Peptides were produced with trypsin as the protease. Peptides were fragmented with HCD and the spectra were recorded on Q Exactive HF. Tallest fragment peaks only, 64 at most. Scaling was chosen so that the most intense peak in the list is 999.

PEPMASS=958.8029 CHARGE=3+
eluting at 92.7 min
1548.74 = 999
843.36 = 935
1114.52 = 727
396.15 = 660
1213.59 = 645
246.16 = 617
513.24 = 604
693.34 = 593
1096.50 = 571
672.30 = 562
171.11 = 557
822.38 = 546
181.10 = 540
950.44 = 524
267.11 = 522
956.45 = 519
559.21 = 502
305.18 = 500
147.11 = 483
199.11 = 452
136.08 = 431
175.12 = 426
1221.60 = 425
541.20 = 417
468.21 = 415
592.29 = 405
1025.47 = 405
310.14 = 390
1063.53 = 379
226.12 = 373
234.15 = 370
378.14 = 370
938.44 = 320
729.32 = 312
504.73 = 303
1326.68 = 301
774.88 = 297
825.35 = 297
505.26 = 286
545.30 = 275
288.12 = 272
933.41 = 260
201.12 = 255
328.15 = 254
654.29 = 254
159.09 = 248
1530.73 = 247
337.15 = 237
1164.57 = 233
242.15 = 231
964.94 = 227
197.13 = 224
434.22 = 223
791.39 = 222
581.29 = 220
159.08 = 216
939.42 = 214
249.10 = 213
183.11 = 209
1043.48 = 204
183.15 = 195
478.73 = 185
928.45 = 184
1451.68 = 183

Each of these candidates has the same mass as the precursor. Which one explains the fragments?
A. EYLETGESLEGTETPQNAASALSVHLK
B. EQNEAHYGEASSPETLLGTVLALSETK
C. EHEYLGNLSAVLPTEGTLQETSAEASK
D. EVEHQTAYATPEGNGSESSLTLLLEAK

EHEYLGNLSAVLPTEGTLQETSAEASK, labeled C. Count the b and y ions that match: 1 for A, 1 for B, 27 for C and 1 for D.

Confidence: 0.99
What each peak is: 147.11 is y1, 234.15 is y2, 305.18 is y3, 434.22 is y4, 505.26 is y5, 592.29 is y6, 693.34 is y7, 822.38 is y8, 950.44 is y9, 1063.53 is y10, 1164.57 is y11, 1221.60 is y12, 1451.68 is y14, 1548.74 is y15, 774.88 is y15++, 267.11 is b2, 396.15 is b3, 559.21 is b4, 672.30 is b5, 729.32 is b6, 843.36 is b7, 956.45 is b8, 478.73 is b8++, 1043.48 is b9, 1114.52 is b10, 1213.59 is b11, 1326.68 is b12, 933.41 is y9-NH3, 1530.73 is y15-H2O, 249.10 is b2-H2O, 378.14 is b3-H2O, 541.20 is b4-H2O, 654.29 is b5-H2O, 825.35 is b7-H2O, 938.44 is b8-H2O, 939.42 is b8-NH3, 1025.47 is b9-H2O, 513.24 is b9-H2O++, 1096.50 is b10-H2O, 928.45 is a8, 159.08 is SA internal, 171.11 is LG internal, 181.10 is PT-H2O internal, 183.11 is LS-H2O internal, 199.11 is PT internal, 201.12 is LS internal, 242.15 is LQ internal, 288.12 is TEG internal, 310.14 is PTE-H2O internal, 328.15 is PTE internal, 136.08 is imm(Y)